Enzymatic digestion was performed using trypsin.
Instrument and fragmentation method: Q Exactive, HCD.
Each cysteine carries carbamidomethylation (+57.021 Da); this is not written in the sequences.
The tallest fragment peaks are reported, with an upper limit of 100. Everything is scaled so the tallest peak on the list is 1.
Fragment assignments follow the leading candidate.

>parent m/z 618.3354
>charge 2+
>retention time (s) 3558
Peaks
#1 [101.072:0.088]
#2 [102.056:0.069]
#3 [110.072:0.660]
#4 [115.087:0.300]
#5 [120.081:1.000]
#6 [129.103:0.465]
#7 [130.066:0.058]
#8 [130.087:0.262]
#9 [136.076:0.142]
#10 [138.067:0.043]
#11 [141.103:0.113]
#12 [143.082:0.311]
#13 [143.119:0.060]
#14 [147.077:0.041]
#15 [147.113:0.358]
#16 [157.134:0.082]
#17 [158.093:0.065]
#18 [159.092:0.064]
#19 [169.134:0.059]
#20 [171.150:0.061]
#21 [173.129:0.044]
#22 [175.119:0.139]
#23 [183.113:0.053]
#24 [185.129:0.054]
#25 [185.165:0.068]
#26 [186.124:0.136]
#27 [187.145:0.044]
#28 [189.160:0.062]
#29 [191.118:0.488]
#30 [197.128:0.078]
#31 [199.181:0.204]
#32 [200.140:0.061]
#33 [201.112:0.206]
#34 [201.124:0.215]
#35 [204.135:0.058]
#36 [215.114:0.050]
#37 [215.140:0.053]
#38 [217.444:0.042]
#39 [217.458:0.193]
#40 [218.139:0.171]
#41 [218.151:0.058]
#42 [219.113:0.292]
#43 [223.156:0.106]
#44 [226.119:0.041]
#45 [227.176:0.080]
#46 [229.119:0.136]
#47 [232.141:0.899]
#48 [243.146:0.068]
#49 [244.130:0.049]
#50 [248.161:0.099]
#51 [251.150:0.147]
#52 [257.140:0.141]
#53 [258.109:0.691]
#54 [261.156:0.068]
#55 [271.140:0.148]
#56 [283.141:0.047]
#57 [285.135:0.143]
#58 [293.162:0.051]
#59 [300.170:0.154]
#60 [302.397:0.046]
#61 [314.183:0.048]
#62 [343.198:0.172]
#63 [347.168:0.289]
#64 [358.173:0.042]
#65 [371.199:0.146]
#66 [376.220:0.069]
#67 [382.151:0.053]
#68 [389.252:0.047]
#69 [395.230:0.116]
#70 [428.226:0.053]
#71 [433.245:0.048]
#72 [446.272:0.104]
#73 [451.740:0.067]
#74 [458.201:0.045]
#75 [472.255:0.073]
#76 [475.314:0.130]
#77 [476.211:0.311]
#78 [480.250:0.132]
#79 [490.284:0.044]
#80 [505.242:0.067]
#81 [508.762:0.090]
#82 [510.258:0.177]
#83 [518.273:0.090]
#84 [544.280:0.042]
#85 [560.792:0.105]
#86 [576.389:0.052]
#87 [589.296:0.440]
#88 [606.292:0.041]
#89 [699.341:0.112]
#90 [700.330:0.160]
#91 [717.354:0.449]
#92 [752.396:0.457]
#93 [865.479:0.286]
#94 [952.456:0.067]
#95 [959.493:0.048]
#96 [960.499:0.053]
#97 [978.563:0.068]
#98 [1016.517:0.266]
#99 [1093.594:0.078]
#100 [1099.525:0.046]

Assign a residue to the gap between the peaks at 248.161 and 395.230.
Spacing 147.069 -> phenylalanine (F), residue mass 147.068.

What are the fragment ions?
147.113: y1 +K, 248.161: y2 +T, 395.230: y3 +F, 510.258: y4 +D, 752.396: y5 +K(gg), 865.479: y6 +I, 433.245: y6^2, 978.563: y7 +L, 1093.594: y8 +D, 143.082: b2 +AA, 258.109: b3 +D, 129.103: y1-18, 130.087: y1-17, 115.087: a2, 505.242: K(gg)DF internal, 606.292: K(gg)DFT internal, 120.081: imm. F

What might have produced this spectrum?
AADLIK(gg)DFTK (0.99)

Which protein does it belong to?
Terminal nucleotidyltransferase 4B (TENT4B, Q8NDF8), residues 243 to 252.

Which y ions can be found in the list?
y1, y2, y3, y4, y5, y6, y7 and y8.